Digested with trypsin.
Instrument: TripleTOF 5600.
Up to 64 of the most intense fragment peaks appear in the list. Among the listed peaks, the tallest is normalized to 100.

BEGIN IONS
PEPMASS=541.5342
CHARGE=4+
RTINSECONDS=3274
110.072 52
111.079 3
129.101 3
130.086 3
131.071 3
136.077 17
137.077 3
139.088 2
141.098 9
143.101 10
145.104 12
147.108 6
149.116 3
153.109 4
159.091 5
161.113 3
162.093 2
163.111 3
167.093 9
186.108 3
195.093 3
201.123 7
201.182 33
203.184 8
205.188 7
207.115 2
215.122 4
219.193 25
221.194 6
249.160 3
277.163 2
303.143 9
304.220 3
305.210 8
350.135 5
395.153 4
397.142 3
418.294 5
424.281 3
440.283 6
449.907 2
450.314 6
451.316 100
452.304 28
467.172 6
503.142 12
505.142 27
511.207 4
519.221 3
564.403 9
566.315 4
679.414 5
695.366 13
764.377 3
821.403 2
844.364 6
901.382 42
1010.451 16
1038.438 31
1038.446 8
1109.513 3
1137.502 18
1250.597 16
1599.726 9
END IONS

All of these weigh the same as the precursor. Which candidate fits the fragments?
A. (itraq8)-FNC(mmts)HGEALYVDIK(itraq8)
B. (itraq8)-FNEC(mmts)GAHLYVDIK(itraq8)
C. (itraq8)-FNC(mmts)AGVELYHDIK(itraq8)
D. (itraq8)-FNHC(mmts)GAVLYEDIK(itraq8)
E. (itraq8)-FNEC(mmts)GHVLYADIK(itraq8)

(E)
Matched b and y fragment ions: 5 for A, 7 for B, 4 for C, 4 for D and 9 for E.

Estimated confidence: 99%
Assignments:
451.316	y1
564.403	y2
695.366	b3
844.364	b4
901.382	b5
1038.446	b6
1137.502	b7
1250.597	b8
1599.726	b11
511.207	b6-NH3++
424.281	a1
1010.451	a6
1109.513	a7
350.135	YAD internal
110.072	imm. H
136.077	imm. Y
305.210	intact tag